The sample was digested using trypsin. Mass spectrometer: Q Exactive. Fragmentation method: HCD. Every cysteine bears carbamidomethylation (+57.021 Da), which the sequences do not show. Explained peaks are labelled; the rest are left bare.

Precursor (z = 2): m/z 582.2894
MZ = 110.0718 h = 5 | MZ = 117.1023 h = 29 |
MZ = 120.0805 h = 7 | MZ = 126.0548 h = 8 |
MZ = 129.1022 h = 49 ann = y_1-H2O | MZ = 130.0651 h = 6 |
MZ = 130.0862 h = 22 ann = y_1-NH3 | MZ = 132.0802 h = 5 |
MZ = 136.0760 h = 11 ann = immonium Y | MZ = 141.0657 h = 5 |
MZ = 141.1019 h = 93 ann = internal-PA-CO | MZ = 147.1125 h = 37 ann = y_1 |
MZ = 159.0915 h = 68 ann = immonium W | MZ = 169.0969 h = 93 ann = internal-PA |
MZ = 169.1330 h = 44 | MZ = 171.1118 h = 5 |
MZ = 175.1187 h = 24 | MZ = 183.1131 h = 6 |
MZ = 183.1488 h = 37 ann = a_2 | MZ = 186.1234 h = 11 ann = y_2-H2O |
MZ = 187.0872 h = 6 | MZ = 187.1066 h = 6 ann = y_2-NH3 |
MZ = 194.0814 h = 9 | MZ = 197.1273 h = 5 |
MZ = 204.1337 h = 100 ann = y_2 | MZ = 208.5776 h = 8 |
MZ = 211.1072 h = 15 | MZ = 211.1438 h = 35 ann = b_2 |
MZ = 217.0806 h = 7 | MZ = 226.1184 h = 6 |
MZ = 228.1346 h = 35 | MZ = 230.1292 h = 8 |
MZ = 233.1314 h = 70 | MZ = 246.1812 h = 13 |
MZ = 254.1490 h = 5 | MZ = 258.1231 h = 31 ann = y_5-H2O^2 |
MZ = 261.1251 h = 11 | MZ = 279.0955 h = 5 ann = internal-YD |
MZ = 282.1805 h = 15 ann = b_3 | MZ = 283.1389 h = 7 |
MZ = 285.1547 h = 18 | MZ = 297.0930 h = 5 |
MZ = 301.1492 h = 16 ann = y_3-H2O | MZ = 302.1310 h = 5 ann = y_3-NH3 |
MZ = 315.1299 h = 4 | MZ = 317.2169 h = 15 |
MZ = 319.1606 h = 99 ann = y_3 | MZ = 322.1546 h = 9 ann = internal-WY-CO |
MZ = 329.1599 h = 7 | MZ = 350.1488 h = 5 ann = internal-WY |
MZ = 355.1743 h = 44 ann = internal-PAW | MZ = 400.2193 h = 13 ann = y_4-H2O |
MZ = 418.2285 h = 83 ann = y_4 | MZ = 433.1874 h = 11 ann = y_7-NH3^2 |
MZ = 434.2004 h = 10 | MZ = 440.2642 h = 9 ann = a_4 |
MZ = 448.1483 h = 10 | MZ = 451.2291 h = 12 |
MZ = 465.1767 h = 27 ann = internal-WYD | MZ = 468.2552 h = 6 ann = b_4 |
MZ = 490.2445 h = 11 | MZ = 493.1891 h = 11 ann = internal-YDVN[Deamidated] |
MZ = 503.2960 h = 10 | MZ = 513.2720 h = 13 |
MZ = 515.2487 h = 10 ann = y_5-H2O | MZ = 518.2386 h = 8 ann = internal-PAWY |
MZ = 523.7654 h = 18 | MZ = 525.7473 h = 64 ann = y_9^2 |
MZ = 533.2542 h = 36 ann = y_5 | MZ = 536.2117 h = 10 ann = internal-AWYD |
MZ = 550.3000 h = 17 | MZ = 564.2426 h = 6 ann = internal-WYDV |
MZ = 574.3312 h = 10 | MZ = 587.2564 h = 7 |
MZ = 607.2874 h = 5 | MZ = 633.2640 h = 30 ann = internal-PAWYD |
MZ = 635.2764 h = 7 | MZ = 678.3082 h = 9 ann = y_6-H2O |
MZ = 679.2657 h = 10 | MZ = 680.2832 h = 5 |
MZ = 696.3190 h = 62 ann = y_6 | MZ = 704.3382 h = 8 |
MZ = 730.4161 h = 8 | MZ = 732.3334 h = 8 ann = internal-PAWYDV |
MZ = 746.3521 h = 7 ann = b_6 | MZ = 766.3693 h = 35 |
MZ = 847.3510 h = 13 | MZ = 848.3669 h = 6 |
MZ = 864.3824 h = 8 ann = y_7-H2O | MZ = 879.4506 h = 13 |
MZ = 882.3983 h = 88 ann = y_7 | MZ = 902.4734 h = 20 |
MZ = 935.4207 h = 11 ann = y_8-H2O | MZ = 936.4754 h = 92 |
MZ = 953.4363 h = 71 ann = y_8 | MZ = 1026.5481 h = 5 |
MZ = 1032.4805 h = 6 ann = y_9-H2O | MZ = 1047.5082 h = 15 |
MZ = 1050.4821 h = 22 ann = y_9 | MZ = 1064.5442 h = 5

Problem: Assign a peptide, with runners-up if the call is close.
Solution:
* IPAWYDVN[Deamidated]GK	secure

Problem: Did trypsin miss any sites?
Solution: None were missed.